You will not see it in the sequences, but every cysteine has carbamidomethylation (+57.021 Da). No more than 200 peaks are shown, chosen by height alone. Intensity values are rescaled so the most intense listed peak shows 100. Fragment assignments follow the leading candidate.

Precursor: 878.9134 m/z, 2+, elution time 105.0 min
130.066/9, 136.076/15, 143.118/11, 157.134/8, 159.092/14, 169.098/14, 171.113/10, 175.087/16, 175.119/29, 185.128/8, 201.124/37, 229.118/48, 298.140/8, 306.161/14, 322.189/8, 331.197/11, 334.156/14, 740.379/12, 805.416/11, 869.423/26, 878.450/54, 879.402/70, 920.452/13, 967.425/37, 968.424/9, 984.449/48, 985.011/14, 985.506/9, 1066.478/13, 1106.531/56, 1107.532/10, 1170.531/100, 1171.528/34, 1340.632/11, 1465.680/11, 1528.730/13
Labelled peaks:
  175.119 y1
  322.189 y2
  740.379 y6
  869.423 y7
  984.449 y8
  1170.531 y9
  1340.632 y11
  1528.730 y13
  229.118 b2
  920.452 y8-CH4SO
  967.425 y8-NH3
  1106.531 y9-CH4SO
  298.140 b3-H2O
  201.124 a2
  143.118 GI-CO internal
  157.134 AL-CO internal
  171.113 GI internal
  185.128 AL internal
  159.092 imm(W)
  968.424 y8-NH3 M+1
  1107.532 y9-CH4SO M+1
  1171.528 y9 M+1
Rank 1: VESTGIWDEALM[+15.9949]SFR
Match confidence: 99%
Mods: oxidation on M12
Molecular formula: C77H117N19O26S
Precursor mass error: -0.9 ppm
Bonds covered: 8 of 14
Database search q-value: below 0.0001
Neutral mass: 1755.812 Da
Stretches of unproven order: V1-E2, S3-T4, G5-I6, A10-S13

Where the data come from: This sample is of Paracoccus denitrificans PD1222 origin. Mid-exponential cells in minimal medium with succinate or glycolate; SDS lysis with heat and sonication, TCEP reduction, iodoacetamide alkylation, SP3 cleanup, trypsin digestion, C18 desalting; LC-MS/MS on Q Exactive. The sample: strain: PD1222; material: cells; time: mid-exponential phase; extract: SDS lysate, tryptic peptides (SP3). Enzyme used for proteolysis: trypsin. What were the spectra measured on? Q Exactive.